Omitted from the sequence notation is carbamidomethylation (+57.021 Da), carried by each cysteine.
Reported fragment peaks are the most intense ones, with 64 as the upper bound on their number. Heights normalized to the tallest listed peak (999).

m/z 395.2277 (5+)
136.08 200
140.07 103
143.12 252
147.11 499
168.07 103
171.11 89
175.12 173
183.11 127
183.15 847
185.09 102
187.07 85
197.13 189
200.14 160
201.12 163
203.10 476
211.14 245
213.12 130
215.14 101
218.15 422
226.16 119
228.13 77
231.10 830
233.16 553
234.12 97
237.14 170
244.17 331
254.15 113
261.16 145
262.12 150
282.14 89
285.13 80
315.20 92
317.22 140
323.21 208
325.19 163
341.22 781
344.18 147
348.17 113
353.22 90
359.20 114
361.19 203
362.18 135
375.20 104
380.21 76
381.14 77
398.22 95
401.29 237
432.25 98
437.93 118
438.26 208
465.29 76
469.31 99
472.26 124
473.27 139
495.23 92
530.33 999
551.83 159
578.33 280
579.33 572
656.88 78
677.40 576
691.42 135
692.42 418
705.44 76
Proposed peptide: TEIEGLQVHFLHVKPPK 99%
Monoisotopic mass: 1971.0942 Da
Matched intensity: 29%
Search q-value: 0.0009
Observed mass: 1971.102 Da
Residues the ladder does not order: T1-E2, E4-V8, H9-L11, H12-V13
Peak assignments:
* 147.11 = y1
* 171.11 = y3 2+
* 203.10 = a2
* 226.16 = y2-H2O
* 231.10 = b2
* 244.17 = y2
* 323.21 = y3-H2O
* 341.22 = y3
* 344.18 = b3
* 353.22 = y6 2+
* 398.22 = internal HFL
* 469.31 = y4
* 551.83 = y9 2+
* 656.88 = y11-NH3 2+
* 705.44 = y6

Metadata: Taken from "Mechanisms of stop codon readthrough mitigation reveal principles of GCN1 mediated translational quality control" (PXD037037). The study covers Caenorhabditis elegans and Homo sapiens. Protein digestion was performed with trypsin. The instrument in this experiment was Q Exactive HF; ions were fragmented by HCD.